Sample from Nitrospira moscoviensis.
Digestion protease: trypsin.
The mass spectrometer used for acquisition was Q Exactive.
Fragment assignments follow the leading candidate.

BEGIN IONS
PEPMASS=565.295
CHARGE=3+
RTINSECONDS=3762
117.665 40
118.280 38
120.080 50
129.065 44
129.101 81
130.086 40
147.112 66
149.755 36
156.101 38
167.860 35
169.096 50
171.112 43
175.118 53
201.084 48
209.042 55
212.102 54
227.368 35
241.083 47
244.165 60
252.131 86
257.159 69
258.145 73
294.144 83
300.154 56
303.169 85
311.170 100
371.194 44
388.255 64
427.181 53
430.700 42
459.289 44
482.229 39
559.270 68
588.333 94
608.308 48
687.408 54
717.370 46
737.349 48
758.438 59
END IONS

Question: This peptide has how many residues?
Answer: The peptide has 16 residues.

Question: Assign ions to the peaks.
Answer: 147.112 y1, 388.255 y3, 459.289 y4, 588.333 y5, 687.408 y6, 758.438 y7, 212.102 b2, 311.170 b3, 608.308 b6, 737.349 b7, 129.101 y1-H2O, 130.086 y1-NH3, 257.159 y2-H2O, 258.145 y2-NH3, 294.144 b3-NH3, 300.154 internal AVE, 371.194 internal AAVE, 427.181 internal PAEE

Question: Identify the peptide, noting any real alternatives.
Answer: NPVPAEEQAAVEALQK
Posterior probability: 99%
Not ruled out: none close

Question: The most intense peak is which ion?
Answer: m/z 311.170, ion b3, the first 3 residues (NPV), charge 1+.

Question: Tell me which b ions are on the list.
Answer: b2, b3, b6 and b7.

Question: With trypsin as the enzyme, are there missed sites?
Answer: Missed sites: 0.